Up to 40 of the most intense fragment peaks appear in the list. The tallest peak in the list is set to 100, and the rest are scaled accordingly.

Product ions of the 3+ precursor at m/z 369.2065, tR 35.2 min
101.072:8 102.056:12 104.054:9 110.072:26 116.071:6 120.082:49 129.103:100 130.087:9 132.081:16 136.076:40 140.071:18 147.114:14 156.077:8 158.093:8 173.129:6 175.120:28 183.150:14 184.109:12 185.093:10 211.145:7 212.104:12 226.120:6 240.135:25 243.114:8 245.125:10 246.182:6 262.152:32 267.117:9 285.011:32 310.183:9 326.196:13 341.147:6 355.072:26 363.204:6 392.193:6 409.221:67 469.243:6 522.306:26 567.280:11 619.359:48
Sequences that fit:
- QTEKPLFSR, probability 99%
Elemental formula: C49H80N14O15
Precursor error: +4.4 ppm
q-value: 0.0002
Source protein: Mitochondrial 54S ribosomal protein YmL11 (CAALFM_C404820CA, Q5A693)
Protein positions: 54-62
Measured neutral mass: 1104.598 Da
Explained peaks: a1 at 101.072; Imm-E at 102.056; Imm-F at 120.082; y1-NH3 at 158.093; y1 at 175.120; internal PL-CO at 183.150; internal PL at 211.145; b2-H2O at 212.104; y2-NH3 at 245.125; y2 at 262.152; y5²⁺ at 310.183; b3-H2O at 341.147; prec-H2O³⁺ at 363.204; y3-NH3 at 392.193; y3 at 409.221; b4-H2O at 469.243; y4 at 522.306; b5-NH3 at 567.280; y5 at 619.359

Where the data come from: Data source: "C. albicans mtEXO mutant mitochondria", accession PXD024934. Species sampled: Candida albicans. Sample conditions: material: isolated mitochondria; extract: FASP trypsin digest. enzyme=trypsin. Peptides were fragmented with HCD and the spectra were recorded on LTQ Orbitrap Elite.